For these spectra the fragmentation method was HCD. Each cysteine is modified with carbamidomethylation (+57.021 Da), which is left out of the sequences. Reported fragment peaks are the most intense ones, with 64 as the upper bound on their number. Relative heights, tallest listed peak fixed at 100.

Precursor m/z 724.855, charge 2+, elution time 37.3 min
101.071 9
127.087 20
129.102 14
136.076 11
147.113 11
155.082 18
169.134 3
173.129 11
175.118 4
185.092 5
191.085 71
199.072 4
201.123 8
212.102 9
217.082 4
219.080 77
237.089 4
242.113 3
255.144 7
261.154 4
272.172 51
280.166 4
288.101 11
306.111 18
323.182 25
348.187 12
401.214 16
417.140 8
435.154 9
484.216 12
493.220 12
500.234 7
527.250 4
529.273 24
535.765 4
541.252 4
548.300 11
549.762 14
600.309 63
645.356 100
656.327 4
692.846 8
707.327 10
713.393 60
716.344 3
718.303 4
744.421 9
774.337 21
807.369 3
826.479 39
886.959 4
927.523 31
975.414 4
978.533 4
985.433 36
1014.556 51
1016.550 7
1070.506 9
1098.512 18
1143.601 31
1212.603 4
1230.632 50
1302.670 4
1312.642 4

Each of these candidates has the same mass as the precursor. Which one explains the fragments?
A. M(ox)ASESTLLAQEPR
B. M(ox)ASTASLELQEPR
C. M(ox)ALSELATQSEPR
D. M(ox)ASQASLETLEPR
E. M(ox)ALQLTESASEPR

A
Matched fragment ions of the b and y series: 14 for A, 9 for B, 5 for C, 7 for D and 5 for E.

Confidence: 0.99
Labelled peaks: 175.118 (y1 +R), 272.172 (y2 +P), 401.214 (y3 +E), 529.273 (y4 +Q), 600.309 (y5 +A), 713.393 (y6 +L), 826.479 (y7 +L), 927.523 (y8 +T), 1014.556 (y9 +S), 1143.601 (y10 +E), 1230.632 (y11 +S), 219.080 (b2 +M(ox)A), 306.111 (b3 +S), 435.154 (b4 +E), 255.144 (y2-NH3), 155.082 (b2-CH4SO), 242.113 (b3-CH4SO), 288.101 (b3-H2O), 417.140 (b4-H2O), 718.303 (b7-H2O), 191.085 (a2), 716.344 (p-NH3^2), 199.072 (int(SE-H2O)), 217.082 (int(SE)), 101.071 (imm Q)